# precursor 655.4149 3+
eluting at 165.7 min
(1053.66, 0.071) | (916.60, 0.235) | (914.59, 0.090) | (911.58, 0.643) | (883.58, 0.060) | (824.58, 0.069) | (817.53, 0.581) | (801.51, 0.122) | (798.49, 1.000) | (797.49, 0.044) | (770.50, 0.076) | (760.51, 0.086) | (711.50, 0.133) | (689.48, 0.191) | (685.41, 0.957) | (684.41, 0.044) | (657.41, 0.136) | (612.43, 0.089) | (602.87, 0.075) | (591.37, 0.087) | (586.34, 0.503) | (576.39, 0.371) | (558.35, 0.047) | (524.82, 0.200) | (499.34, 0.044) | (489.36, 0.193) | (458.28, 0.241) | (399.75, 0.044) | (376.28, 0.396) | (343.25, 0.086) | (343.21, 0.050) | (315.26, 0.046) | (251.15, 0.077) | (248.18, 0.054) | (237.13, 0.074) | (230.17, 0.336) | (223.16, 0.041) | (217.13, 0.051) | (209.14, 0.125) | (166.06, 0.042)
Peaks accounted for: 376.28 (y1 +K(+229.16)); 489.36 (y2 +L); 576.39 (y3 +S); 689.48 (y4 +L); 760.51 (y5 +A); 817.53 (y6 +G); 916.60 (y7 +V); 1053.66 (y8 +H); 343.25 (b1 +(+229.16)-L); 458.28 (b2 +D); 586.34 (b3 +Q); 685.41 (b4 +V); 798.49 (b5 +I); 911.58 (b6 +I); 524.82 (b7^2+ +H); 602.87 (b9^2+ +VG); 315.26 (a1); 558.35 (a3); 657.41 (a4); 770.50 (a5); 883.58 (a6); 209.14 (int HV-28); 223.16 (int IH-28); 237.13 (int HV); 251.15 (int IH); 230.17 (cleaved tag)
Putative peptide: (+229.16)-LDQVIIHVGALSLK(+229.16) (0.99)
Modified residues: a TMT 6/10/11-plex tag on the N-terminus and a TMT 6/10/11-plex tag on K14
Calculated monoisotopic mass: 1963.2236 Da
Precursor error: -0.4 ppm
Matched intensity: 88%
Backbone bonds with an ion: 13 of 13
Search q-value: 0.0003
Source protein: N-acetylneuraminate lyase (NPL, Q9BXD5)
Species: Homo sapiens
Order taken from the database: none

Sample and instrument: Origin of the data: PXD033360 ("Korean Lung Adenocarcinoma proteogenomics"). Sample source (organism): Homo sapiens. Experimental condition: material: lung tissue; clinical group: never-smoker lung adenocarcinoma without EGFR or ALK alteration; extract: tryptic peptides, high-pH reversed-phase fraction, global proteome; fraction: 6. Protease used: trypsin. Precursors were fragmented using HCD; instrument: Q Exactive.